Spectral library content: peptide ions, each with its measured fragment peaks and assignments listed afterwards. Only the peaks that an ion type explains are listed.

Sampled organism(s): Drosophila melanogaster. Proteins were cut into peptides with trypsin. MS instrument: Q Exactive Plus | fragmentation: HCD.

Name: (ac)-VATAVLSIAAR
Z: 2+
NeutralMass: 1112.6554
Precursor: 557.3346
mz_values: [86.097, 114.092, 155.082, 171.113, 173.092, 175.119, 185.129, 195.113, 201.123, 213.124, 272.161, 296.161, 314.171, 317.194, 367.198, 385.208, 430.278, 466.265, 484.277, 517.310, 597.360, 612.381, 630.394, 729.462, 800.499, 901.547, 972.583]
intensity_values: [0.74, 0.43, 0.06, 0.07, 0.12, 0.21, 0.63, 0.18, 0.07, 0.64, 0.06, 0.43, 0.31, 0.06, 0.59, 0.29, 0.13, 0.06, 0.22, 0.55, 0.05, 0.05, 1.00, 0.65, 0.61, 0.88, 0.10]
annotation: ["L/I immonium", "a1", "internal-AT-18", "internal-AV", "internal-AT", "y1", "a2", "b2-18", "internal-LS", "b2", "internal-TAV", "b3-18", "b3", "y3", "b4-18", "b4", "y4", "b5-18", "b5", "y5", "b6", "y6-18", "y6", "y7", "y8", "y9", "y10"]
Estimated confidence: highly likely